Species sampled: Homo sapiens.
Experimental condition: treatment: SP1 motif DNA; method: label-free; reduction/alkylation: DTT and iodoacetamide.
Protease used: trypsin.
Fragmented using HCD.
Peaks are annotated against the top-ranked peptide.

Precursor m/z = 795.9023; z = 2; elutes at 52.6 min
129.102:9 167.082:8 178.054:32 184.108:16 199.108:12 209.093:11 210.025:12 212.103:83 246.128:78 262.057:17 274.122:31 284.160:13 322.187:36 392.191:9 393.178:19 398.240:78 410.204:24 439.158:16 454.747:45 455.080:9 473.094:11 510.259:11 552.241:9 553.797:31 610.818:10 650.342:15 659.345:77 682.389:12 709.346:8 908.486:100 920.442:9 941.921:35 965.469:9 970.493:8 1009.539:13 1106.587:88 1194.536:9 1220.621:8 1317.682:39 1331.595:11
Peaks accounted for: 398.240 [y4], 682.389 [y8], 908.486 [y10], 454.747 [y10++], 1009.539 [y11], 1106.587 [y12], 553.797 [y12++], 1220.621 [y13], 610.818 [y13++], 1317.682 [y14], 659.345 [y14++], 274.122 [b2], 129.102 [y1-H2O], 284.160 [y3-NH3], 650.342 [y14-H2O++], 246.128 [a2], 184.108 [PN-CO internal], 199.108 [PT internal], 212.103 [PN internal], 410.204 [PNPT internal]
Leading candidate: C[Carbamidomethyl]LPNPTPEGGAVPGPK - probable
Modifications: carbamidomethylation on C1
Chemical formula: C69H111N19O22S
Explained intensity: 73%
Backbone bonds with an ion: 7 of 15
Protein: Jerky protein homolog (JRK, O75564)
Taxon: Homo sapiens
Order not shown by the fragments: C1-L2, P7-E8, G9-V12, P13-K16